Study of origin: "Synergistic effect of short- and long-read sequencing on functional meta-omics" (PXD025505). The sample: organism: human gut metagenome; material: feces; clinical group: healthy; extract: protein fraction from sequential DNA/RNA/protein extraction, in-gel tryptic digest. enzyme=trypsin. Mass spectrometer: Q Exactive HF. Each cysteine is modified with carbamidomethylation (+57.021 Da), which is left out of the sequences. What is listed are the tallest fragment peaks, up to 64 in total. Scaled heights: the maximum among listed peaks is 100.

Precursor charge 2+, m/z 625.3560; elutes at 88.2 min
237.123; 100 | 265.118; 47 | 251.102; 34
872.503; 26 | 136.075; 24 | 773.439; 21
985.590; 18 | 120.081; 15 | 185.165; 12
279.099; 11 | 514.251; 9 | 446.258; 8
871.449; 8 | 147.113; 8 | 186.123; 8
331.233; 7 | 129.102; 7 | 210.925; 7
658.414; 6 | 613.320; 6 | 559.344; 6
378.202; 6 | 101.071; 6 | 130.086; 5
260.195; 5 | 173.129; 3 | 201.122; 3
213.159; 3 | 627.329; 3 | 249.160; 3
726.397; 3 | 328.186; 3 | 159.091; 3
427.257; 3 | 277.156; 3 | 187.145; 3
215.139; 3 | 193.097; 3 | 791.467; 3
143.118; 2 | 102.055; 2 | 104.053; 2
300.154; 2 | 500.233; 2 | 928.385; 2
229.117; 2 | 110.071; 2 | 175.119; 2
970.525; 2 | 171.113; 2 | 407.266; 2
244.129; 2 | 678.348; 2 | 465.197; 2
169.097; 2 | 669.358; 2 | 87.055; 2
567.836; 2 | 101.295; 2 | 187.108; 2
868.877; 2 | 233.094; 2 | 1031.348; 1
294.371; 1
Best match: TYIVDVIDAIK
Match probability: 0.99
Modified residues: none | Molecular formula: C58H96N12O18 | Calculated monoisotopic mass: 1248.6966 Da | Mass error: +0.7 ppm | Explained intensity: 66% | Bonds covered: 9 of 10 | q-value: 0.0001 | Residues whose order the peaks leave open: T1-Y2
Fragment ions: a2 = 237.123, b2 = 265.118, y8 = 872.503, Y immonium = 136.075, y7 = 773.439, y9 = 985.590, internal-IV-CO = 185.165, y4 = 446.258, y1 = 147.113, y3 = 331.233, y1-H2O = 129.102, y6 = 658.414, y5 = 559.344, b3 = 378.202, y1-NH3 = 130.086, y2 = 260.195, internal-ID-CO = 201.122, internal-IV = 213.159, internal-YI-CO = 249.160, internal-IVD = 328.186, internal-IVDV = 427.257, internal-YI = 277.156, internal-IDA = 300.154, internal-ID = 229.117
Looks chimeric with: DYVTTFDFLK/2 at m/z 624.81, with b2 = 279.099, y3 = 407.266, y5 = 669.358, y7 = 871.449, y8 = 970.525